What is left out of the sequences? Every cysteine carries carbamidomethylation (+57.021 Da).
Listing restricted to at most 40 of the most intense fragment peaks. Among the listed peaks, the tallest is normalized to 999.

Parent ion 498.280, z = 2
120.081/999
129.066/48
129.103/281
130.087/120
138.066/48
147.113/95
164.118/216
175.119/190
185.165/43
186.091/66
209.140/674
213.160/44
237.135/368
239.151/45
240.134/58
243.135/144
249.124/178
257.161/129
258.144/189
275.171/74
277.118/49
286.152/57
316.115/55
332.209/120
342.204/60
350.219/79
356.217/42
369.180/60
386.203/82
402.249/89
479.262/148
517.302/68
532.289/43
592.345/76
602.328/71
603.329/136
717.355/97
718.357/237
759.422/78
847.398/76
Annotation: 129.103 y_1-18; 130.087 y_1-17; 147.113 y_1; 209.140 a_2; 237.135 b_2; 240.134 b_4^2; 257.161 y_2-18; 258.144 y_2-17; 275.171 y_2; 332.209 b_3-18; 342.204 int(VIE); 350.219 b_3; 356.217 int(IEL); 386.203 y_3-18; 479.262 b_4; 517.302 y_4; 592.345 b_5; 759.422 y_6
Top candidate: HVIELEQK
Estimated probability: 99%
Alternative assignments: n/a
Mods: none | Molecular formula: C44H74N12O14 | Monoisotopic mass: 994.5447 Da | Explained intensity: 48% | Bond coverage: 6 of 7 | Species: Proteus mirabilis | Observed mass: 994.545 Da

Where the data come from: The study's record names Candida albicans and Proteus mirabilis HI4320. Conditions of this sample: strain: HI4320; medium: KBM cell culture medium; treatment: none (unconditioned medium); time: 5 h. Enzyme used for proteolysis: trypsin. Instrument: Q Exactive HF.